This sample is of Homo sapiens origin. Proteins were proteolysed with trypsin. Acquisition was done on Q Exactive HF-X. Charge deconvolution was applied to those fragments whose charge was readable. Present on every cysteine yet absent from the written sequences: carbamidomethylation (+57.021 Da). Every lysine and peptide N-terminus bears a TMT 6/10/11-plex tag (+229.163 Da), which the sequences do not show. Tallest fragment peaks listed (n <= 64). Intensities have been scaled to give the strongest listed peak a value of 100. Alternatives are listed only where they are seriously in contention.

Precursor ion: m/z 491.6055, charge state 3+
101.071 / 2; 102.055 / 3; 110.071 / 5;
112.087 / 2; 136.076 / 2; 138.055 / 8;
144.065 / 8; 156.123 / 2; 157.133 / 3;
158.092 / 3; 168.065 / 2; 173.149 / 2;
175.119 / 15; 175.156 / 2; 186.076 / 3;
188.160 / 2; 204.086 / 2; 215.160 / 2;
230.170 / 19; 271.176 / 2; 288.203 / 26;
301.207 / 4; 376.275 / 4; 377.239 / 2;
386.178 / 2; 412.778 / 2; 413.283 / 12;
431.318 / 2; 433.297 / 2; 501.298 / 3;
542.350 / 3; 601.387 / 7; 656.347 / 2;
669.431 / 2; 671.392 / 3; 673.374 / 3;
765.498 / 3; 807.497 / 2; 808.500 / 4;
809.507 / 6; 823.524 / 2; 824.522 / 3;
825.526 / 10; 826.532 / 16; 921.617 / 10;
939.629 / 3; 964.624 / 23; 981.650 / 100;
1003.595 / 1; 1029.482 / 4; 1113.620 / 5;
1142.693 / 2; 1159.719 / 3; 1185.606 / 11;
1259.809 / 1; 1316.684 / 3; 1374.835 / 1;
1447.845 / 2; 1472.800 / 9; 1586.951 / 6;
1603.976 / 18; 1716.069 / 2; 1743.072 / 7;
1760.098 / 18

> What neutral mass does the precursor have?
From (m/z − 1.00728) × 3 we get 1471.795 Da.

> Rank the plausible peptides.
ALQEENRDLR 99%

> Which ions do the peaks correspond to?
101.071 [imm Q] | 102.055 [imm E] | 112.087 [imm R-NH3] | 158.092 [y1-NH3] | 175.119 [y1] | 230.170 [tag ion] | 271.176 [y2-NH3] | 288.203 [y2] | 301.207 [b1] | 542.350 [b3] | 656.347 [y5-NH3] | 671.392 [b4] | 673.374 [y5] | 1185.606 [b8] | 1472.800 [precursor]

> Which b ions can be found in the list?
b1, b3, b4 and b8.

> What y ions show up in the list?
y1, y2 and y5.